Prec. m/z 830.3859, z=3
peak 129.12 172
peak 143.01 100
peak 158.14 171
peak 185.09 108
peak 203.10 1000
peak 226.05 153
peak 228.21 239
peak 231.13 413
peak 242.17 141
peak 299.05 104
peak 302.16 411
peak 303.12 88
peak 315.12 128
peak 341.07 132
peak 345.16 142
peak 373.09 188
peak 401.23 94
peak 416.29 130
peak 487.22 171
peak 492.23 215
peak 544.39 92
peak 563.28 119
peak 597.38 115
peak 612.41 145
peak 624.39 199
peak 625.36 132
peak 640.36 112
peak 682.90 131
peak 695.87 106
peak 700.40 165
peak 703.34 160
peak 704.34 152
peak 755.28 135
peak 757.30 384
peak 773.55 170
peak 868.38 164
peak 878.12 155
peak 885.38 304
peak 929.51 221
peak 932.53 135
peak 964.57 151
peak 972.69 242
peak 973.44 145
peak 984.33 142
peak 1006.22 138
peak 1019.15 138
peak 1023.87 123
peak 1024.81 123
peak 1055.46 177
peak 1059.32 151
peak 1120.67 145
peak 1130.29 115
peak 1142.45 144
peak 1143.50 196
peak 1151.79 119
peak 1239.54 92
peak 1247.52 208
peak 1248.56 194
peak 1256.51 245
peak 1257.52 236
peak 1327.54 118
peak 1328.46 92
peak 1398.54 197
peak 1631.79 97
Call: MVAAATSNLCEAANSAVQGHASEEK [99%]
Chemical formula: C100H165N31O39S2
Calculated monoisotopic mass: 2488.1322 Da
Bond coverage: 16 of 24
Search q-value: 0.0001
Neutral mass: 2488.136 Da
Fragment assignments:
peak 129.12 172 y1-H2O
peak 143.01 100 unassigned
peak 158.14 171 unassigned
peak 185.09 108 unassigned
peak 203.10 1000 a2
peak 226.05 153 unassigned
peak 228.21 239 unassigned
peak 231.13 413 b2
peak 242.17 141 unassigned
peak 299.05 104 unassigned
peak 302.16 411 b3
peak 303.12 88 unassigned
peak 315.12 128 unassigned
peak 341.07 132 unassigned
peak 345.16 142 a4
peak 373.09 188 b4
peak 401.23 94 unassigned
peak 416.29 130 unassigned
peak 487.22 171 unassigned
peak 492.23 215 y4
peak 544.39 92 y16 3+
peak 563.28 119 y5
peak 597.38 115 unassigned
peak 612.41 145 unassigned
peak 624.39 199 unassigned
peak 625.36 132 unassigned
peak 640.36 112 unassigned
peak 682.90 131 y20 3+
peak 695.87 106 unassigned
peak 700.40 165 unassigned
peak 703.34 160 unassigned
peak 704.34 152 unassigned
peak 755.28 135 y15-H2O 2+
peak 757.30 384 y7
peak 773.55 170 unassigned
peak 868.38 164 y8-NH3
peak 878.12 155 unassigned
peak 885.38 304 y8
peak 929.51 221 y18 2+
peak 932.53 135 unassigned
peak 964.57 151 unassigned
peak 972.69 242 unassigned
peak 973.44 145 unassigned
peak 984.33 142 y9
peak 1006.22 138 unassigned
peak 1019.15 138 unassigned
peak 1023.87 123 y20 2+
peak 1024.81 123 unassigned
peak 1055.46 177 y10
peak 1059.32 151 y21 2+
peak 1120.67 145 unassigned
peak 1130.29 115 y23 2+
peak 1142.45 144 y11
peak 1143.50 196 unassigned
peak 1151.79 119 unassigned
peak 1239.54 92 y12-NH3
peak 1247.52 208 unassigned
peak 1248.56 194 unassigned
peak 1256.51 245 y12
peak 1257.52 236 y12 isotope
peak 1327.54 118 y13
peak 1328.46 92 y13 isotope
peak 1398.54 197 y14
peak 1631.79 97 unassigned

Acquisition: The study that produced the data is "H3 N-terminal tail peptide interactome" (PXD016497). The sample is from Xenopus laevis. Sample conditions: material: egg extract; extract: biotinylated H3.3 N-terminal tail peptide pull-down, streptavidin beads. Proteins were digested with trypsin. The instrument in this experiment was Orbitrap Fusion; ions were fragmented by HCD. Fragment masses are of low resolution, good to about 0.5 m/z.